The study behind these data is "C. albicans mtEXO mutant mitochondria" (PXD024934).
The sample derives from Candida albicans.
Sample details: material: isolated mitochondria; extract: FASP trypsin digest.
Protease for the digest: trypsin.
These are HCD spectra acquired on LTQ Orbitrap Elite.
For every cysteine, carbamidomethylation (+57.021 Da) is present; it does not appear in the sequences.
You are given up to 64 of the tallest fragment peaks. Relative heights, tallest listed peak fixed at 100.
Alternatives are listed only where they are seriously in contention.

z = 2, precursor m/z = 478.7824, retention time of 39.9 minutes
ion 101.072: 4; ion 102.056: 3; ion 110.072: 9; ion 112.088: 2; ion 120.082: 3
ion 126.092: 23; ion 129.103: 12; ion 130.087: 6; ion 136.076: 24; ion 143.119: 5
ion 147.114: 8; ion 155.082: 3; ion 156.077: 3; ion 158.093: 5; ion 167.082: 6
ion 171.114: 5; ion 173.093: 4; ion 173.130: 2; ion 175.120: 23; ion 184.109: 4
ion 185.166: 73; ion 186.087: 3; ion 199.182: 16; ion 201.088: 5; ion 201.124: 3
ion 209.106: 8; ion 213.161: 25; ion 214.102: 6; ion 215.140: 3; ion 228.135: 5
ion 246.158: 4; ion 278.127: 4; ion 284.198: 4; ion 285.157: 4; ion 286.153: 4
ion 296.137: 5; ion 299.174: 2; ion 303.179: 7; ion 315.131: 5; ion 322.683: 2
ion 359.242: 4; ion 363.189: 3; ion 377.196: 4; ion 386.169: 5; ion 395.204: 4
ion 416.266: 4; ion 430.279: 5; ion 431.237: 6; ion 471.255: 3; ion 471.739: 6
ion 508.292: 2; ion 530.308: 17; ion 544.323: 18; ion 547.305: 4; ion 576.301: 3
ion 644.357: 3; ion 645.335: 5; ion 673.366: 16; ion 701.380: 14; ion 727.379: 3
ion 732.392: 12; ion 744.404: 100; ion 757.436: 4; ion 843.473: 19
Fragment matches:
175.120,y1+
246.158,y2+
359.242,y3+
430.279,y4+
544.323,y5+
673.366,y6+
744.404,y7+
843.473,y8+
213.161,b2+
284.198,b3+
158.093,y1-NH3+
727.379,y7-NH3+
185.166,a2+
143.119,int. VA-CO
171.114,int. VA
173.093,int. AE-CO
186.087,int. NA
201.088,int. AE
299.174,int. NAL
315.131,int. AEN
386.169,int. AENA
102.056,imm E
112.088,imm R-NH3
Likeliest peptide: IVAENALAR
P(correct): 0.99
Elemental formula: C41H73N13O13 | Monoisotopic mass: 955.5451 Da | Error: +5.4 ppm | Matched intensity: 56% | Backbone bonds with an ion: 8 of 8 | From protein: Glycerol-3-phosphate dehydrogenase [NAD(+)] (GPD1, Q59XU9) | Taxon: Candida albicans | Measured neutral mass: 955.550 Da | Order not shown by the fragments: none